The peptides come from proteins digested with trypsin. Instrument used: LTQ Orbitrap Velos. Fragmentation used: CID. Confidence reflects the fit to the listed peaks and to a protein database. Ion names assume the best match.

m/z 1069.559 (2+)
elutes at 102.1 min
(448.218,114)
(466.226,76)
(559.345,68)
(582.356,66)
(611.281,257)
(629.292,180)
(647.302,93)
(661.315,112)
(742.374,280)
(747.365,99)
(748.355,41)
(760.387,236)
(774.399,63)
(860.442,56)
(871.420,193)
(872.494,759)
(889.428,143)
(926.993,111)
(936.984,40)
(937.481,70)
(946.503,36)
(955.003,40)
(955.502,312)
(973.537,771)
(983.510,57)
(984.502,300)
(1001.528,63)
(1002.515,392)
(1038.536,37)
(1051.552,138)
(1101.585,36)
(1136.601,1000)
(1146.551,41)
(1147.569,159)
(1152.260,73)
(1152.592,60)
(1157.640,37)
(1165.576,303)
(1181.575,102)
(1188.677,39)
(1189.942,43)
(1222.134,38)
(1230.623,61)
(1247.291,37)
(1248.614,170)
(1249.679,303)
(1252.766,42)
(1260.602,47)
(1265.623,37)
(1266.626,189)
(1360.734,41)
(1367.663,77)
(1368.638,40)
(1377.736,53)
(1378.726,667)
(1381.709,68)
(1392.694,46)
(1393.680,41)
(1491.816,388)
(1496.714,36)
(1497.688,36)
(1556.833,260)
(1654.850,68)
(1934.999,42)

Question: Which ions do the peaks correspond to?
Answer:
559.345	y5
872.494	y8 +PCI
973.537	y9 +T
1136.601	y10 +Y
1249.679	y11 +I
1378.726	y12 +Q(deam)
1491.816	y13 +I
926.993	y16++ +PTY
955.502	y17++ +G
647.302	b6
760.387	b7 +I
889.428	b8 +Q(deam)
1002.515	b9 +I
1165.576	b10 +Y
1266.626	b11 +T
946.503	y17-H2O++
466.226	b5-H2O
629.292	b6-H2O
742.374	b7-H2O
871.420	b8-H2O
984.502	b9-H2O
1147.569	b10-H2O
1248.614	b11-H2O

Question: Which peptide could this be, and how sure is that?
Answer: EVGPTYIQ(deam)IYTPCILEIGK 99%

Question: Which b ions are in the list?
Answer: b6, b7, b8, b9, b10 and b11.

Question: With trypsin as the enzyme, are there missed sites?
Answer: No, none.

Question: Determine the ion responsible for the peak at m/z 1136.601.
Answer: m/z 1136.601: y10, the last 10 residues (YTPCILEIGK), charge 1+.